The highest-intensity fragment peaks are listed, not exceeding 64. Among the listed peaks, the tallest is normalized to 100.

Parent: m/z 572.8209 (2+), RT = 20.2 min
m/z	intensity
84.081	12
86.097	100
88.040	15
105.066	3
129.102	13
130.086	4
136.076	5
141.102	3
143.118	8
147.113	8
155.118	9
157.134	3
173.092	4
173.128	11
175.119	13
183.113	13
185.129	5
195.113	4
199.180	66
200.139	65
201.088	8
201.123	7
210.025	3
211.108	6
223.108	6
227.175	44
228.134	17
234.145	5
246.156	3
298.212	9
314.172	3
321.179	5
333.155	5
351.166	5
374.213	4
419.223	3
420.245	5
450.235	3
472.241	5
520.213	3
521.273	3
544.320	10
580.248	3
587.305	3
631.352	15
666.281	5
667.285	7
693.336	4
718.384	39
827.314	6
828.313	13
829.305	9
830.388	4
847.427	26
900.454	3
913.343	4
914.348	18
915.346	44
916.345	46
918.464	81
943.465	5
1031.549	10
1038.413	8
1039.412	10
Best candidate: ILAESSGLQAR (confident, 99%)
Calculated mass: 1143.6248 Da | Precursor mass error: +2.1 ppm | Matched intensity: 50% | Bond coverage: 9 of 10 | Taxon: Nezara viridula | Order taken from the database: G7-L8
Peak annotations:
* 86.097 = Imm-L/I
* 157.134 = internal LA-28
* 173.092 = internal AE-28
* 175.119 = y1
* 185.129 = internal LA
* 199.180 = a2
* 201.088 = internal AE
* 227.175 = b2
* 246.156 = y2
* 298.212 = b3
* 314.172 = internal LAE
* 374.213 = y3
* 544.320 = y5
* 631.352 = y6
* 718.384 = y7
* 847.427 = y8
* 900.454 = y9-18
* 918.464 = y9
* 1031.549 = y10

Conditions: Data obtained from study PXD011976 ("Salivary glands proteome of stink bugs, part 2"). The sample comes from Nezara viridula. Experimental condition: material: salivary glands; sex and stage: mature female; extract: soluble protein extract, trypsin digest. The enzyme used for digestion was trypsin. Spectra were acquired on Q Exactive Plus.